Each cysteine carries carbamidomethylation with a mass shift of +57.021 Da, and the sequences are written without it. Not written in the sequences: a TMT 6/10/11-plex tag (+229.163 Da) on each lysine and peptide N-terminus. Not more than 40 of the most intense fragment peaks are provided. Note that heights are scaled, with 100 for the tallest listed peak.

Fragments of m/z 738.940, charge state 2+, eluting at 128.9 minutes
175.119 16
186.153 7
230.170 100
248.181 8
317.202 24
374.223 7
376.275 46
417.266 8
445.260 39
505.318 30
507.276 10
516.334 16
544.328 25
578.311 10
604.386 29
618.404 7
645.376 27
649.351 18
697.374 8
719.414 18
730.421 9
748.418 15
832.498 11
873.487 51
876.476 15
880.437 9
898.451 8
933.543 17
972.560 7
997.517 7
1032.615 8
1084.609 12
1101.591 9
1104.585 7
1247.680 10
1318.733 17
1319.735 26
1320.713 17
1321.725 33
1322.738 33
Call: SQVTLDVEK
Certainty: 99%
Modifications: only the fixed ones
Elemental formula: C59[13C]8H115N13[15N]2O21
Share of listed intensity explained: 61%
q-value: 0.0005
Protein's organism: Homo sapiens
Order not fixed by the main ion series: none
Peak annotations: 376.275 y_1, 505.318 y_2, 604.386 y_3, 719.414 y_4, 832.498 y_5, 933.543 y_6, 1032.615 y_7, 317.202 b_1, 445.260 b_2, 544.328 b_3, 645.376 b_4, 873.487 b_6, 972.560 b_7, 1101.591 b_8, 417.266 a_2, 516.334 a_3, 730.421 precursor-NH3(2+), 230.170 whole tag
Another precursor seems to contribute: YNAAVQVEVVR (2+), giving 175.119 y_1, 507.276 b_2, 578.311 b_3, 649.351 b_4, 748.418 b_5, 876.476 b_6, 1084.609 y_10, 1104.585 b_8

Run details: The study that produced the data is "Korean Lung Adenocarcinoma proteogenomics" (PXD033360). This sample is of Homo sapiens origin. Proteins were cut into peptides with trypsin. Tandem mass spectra were obtained on Q Exactive by means of HCD fragmentation.